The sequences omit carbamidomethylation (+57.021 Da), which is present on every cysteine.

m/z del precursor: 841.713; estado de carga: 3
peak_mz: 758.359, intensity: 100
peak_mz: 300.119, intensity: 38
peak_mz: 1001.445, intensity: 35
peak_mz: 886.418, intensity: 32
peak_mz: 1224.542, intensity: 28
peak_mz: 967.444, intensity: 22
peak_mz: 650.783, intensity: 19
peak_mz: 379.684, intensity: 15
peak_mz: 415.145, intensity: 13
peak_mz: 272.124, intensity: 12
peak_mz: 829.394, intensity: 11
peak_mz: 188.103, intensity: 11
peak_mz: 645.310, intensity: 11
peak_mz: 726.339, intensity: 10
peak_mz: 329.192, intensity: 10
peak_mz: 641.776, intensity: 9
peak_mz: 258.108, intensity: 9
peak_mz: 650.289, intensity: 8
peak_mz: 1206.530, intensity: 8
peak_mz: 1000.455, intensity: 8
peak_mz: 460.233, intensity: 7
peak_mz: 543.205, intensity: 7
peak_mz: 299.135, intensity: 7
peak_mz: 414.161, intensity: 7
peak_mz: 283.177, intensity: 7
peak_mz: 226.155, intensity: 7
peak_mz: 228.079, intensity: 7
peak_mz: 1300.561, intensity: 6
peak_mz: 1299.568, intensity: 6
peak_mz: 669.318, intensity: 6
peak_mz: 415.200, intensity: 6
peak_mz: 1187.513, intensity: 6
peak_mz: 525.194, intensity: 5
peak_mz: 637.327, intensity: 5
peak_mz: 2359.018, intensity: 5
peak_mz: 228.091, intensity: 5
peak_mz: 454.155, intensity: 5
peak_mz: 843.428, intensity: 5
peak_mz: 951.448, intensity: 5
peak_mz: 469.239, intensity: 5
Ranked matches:
- GDTGPAGPKGEP[+15.9949]GSP[+15.9949]GENGAP[+15.9949]GQMGPR, toss-up
Neutral mass: 2522.117 Da
Ion assignments: 329.192 -> y3 +GPR, 460.233 -> y4 +M, 645.310 -> y6 +GQ, 758.359 -> y7 +P[+15.9949], 379.684 -> y7++, 829.394 -> y8 +A, 415.200 -> y8++, 886.418 -> y9 +G, 1000.455 -> y10 +N, 1299.568 -> y13 +P[+15.9949]GE, 650.289 -> y13++, 967.444 -> b11, 1224.542 -> b14 +P[+15.9949]GS, 641.776 -> y13-NH3++, 1206.530 -> b14-H2O, 226.155 -> int PK, 258.108 -> int P[+15.9949]GS, 283.177 -> int GPK, 299.135 -> int P[+15.9949]GQ, 300.119 -> int GEP[+15.9949], 414.161 -> int P[+15.9949]GEN, 1300.561 -> y13 isotope

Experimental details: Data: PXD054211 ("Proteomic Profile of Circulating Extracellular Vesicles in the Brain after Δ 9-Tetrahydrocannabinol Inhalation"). Derived from Rattus norvegicus. Experimental condition: strain: Wistar; material: cerebrospinal fluid extracellular vesicles; extract: size-exclusion EV isolation, RIPA lysis, tryptic digest. Digestion of the proteins employed trypsin. What were the spectra measured on? Q Exactive HF-X.